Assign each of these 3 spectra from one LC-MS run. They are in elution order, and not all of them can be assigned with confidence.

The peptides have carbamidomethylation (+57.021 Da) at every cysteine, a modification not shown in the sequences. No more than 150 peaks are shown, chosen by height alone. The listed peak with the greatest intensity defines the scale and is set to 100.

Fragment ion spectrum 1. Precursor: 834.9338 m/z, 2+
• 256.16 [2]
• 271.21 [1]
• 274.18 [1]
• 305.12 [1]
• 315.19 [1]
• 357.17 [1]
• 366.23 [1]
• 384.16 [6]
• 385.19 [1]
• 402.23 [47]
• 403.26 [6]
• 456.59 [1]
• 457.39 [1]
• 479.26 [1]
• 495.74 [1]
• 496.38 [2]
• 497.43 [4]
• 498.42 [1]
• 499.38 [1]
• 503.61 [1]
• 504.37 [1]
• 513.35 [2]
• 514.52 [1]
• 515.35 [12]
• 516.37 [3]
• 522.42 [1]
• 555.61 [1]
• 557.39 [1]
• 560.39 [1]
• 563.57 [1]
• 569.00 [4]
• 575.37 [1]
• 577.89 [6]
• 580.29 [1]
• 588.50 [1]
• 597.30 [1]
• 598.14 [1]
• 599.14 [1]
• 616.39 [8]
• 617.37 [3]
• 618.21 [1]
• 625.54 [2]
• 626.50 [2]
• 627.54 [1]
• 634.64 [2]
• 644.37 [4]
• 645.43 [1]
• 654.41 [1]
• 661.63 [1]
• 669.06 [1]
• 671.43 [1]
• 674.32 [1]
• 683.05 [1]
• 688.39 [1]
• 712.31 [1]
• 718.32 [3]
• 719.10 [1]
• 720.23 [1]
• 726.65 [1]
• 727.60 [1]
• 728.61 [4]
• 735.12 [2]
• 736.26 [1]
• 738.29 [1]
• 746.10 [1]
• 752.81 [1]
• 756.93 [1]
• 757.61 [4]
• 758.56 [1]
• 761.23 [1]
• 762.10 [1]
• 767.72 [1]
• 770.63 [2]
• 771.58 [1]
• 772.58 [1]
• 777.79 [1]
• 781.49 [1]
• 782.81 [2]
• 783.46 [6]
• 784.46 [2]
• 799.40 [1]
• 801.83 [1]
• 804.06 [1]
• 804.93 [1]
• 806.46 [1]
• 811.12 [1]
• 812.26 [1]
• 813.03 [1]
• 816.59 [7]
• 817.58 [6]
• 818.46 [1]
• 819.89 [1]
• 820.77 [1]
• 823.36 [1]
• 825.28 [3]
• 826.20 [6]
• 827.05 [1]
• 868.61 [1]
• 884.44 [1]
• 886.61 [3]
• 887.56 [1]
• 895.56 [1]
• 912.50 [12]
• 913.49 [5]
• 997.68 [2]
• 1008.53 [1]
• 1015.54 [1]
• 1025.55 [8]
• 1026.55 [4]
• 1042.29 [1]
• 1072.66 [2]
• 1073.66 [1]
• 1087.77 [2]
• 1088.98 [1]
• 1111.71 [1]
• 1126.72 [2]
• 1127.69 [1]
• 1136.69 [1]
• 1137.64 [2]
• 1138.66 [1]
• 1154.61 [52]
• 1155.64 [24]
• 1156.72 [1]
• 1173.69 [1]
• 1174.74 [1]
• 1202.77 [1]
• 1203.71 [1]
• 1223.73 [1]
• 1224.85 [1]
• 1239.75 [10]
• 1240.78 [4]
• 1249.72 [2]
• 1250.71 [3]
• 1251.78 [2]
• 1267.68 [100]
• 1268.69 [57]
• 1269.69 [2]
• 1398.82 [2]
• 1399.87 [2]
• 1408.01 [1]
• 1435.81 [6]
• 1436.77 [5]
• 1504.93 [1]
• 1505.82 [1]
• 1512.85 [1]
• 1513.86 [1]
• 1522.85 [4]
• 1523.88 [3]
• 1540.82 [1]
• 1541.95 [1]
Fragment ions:
402.23	y4
515.35	y5
644.37	y6
757.61	y7
886.61	y8
1398.82	y13
496.38	b4
783.46	b7
912.50	b8
1025.55	b9
513.35	b9(2+)
1154.61	b10
1267.68	b11
1435.81	b13
1522.85	b14
497.43	y5-H2O
1137.64	b10-NH3
1250.71	b11-NH3
1239.75	a11
826.20	precursor-H2O(2+)
403.26	y4+i
498.42	y5-H2O+i
516.37	y5+i
645.43	y6+i
758.56	y7+i
784.46	b7+i
887.56	y8+i
913.49	b8+i
1026.55	b9+i
1138.66	b10-NH3+i
1251.78	b11-NH3+i
1268.69	b11+i
1399.87	y13+i
1436.77	b13+i
1523.88	b14+i
Putative peptide: RNPQTGEEIEIPASK
Assignment confidence: 0.99
Protein: DNA-binding protein HU 1 (hbs, P08821); Organism: Bacillus subtilis; Specificity: one end was not made by the enzyme

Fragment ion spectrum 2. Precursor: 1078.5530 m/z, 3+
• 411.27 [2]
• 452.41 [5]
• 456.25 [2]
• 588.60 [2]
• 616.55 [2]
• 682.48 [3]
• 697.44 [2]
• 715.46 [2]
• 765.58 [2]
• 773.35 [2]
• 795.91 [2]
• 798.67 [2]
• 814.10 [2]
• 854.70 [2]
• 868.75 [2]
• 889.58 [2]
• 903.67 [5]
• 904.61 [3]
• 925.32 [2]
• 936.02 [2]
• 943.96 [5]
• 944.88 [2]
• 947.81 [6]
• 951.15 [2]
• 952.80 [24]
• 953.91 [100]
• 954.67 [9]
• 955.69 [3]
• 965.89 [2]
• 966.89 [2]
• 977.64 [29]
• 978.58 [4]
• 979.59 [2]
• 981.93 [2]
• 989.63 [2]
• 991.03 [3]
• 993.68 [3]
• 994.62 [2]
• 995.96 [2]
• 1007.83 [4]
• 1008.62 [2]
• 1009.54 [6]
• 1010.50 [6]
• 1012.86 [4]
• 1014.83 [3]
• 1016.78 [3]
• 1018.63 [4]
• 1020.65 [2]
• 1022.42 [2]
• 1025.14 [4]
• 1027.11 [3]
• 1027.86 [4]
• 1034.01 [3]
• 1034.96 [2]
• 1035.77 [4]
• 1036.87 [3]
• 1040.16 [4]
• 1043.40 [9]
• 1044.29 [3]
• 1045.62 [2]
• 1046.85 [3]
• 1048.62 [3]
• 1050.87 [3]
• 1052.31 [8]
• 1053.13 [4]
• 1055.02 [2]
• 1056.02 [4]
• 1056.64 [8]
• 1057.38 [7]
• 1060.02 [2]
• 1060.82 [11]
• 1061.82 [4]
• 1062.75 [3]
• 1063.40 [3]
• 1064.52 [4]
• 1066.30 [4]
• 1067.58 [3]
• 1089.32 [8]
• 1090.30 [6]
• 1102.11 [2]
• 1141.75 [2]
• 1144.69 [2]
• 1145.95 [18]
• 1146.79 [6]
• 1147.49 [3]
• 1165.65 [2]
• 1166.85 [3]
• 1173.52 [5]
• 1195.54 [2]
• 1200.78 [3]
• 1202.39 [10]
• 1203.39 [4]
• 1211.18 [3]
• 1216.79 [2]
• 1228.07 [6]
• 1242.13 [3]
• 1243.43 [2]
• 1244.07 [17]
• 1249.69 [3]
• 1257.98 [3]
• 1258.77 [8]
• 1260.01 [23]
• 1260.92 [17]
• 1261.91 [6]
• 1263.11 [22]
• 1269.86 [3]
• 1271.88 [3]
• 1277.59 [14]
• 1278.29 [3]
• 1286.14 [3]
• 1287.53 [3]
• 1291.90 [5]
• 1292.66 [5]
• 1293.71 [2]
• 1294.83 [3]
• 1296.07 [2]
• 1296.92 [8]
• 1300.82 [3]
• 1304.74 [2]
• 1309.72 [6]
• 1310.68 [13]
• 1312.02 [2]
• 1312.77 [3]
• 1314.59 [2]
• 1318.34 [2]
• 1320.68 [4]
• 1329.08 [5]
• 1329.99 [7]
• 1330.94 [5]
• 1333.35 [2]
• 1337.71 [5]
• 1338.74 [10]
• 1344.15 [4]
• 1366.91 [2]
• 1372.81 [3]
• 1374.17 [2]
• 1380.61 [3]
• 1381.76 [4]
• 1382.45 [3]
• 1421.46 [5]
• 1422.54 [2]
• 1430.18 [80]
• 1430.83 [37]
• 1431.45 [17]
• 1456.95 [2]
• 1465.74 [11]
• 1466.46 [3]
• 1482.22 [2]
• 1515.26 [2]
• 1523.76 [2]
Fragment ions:
1018.63	y9
952.80	y17(2+)
1089.32	y19(2+)
1145.95	y20(2+)
1202.39	y21(2+)
1260.01	y22(2+)
1430.18	y26(2+)
953.91	y26(3+)
1465.74	y27(2+)
977.64	y27(3+)
1056.64	b11
Putative peptide: GFVAPSGVDLICIPAFTDIQ(deam)IDGEERTAIK
Assignment confidence: 0.95
Protein: Stage V sporulation protein S (spoVS, P45693); Organism: Bacillus subtilis

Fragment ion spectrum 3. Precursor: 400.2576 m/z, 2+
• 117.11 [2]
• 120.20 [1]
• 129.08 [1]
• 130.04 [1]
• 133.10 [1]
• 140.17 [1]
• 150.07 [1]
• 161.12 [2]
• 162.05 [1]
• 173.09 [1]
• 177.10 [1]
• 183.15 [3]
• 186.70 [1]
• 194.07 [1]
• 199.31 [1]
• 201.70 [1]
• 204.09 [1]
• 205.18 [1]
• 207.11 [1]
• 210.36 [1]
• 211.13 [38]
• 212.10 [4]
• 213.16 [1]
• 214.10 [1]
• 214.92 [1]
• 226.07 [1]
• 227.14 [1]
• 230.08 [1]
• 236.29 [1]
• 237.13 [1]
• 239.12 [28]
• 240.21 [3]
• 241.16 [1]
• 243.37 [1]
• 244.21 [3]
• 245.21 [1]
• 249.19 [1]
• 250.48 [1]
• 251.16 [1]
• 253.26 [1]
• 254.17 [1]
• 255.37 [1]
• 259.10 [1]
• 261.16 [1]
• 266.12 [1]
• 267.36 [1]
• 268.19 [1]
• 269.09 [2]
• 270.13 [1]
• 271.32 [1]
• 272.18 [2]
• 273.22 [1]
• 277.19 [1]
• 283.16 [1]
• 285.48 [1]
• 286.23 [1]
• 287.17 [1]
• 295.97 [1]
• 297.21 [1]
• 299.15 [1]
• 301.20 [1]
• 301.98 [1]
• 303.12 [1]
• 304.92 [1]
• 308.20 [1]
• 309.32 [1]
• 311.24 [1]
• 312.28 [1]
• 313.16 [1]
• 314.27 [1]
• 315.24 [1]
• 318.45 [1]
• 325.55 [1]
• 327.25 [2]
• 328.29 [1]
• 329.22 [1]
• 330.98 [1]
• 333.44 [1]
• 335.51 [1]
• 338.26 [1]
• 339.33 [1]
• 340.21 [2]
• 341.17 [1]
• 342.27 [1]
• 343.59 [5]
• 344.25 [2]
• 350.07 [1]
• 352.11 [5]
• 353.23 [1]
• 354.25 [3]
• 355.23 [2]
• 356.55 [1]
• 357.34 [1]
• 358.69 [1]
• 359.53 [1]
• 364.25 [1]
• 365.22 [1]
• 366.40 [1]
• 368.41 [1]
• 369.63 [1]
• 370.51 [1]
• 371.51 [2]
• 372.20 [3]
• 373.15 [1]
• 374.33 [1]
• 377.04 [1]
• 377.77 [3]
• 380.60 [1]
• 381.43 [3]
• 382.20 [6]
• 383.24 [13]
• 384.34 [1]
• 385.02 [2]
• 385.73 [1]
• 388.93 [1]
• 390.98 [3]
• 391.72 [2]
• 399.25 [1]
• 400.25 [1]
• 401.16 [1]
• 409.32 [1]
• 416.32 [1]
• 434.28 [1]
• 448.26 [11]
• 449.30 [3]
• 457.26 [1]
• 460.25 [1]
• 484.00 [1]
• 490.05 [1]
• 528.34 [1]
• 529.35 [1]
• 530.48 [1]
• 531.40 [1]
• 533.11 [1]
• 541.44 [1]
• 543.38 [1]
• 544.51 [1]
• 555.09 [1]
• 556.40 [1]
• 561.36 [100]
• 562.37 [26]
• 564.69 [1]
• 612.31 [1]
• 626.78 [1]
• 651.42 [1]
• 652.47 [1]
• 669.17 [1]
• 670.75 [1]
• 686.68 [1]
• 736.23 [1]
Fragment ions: none
Putative peptide: none found

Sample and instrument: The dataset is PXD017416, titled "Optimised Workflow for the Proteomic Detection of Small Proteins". This sample is of Bacillus subtilis subsp. subtilis str. 168 origin. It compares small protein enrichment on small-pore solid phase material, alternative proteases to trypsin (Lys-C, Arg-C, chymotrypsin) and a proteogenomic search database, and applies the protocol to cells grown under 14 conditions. Experimental condition: strain: 168 trp+; material: cells (intracellular proteins); extract: Lys-C digest; method: LTQ Orbitrap Elite, CID. Cleavage enzyme: trypsin. How were the ions fragmented? By CID. MS2 resolution: low (0.5 m/z tolerance).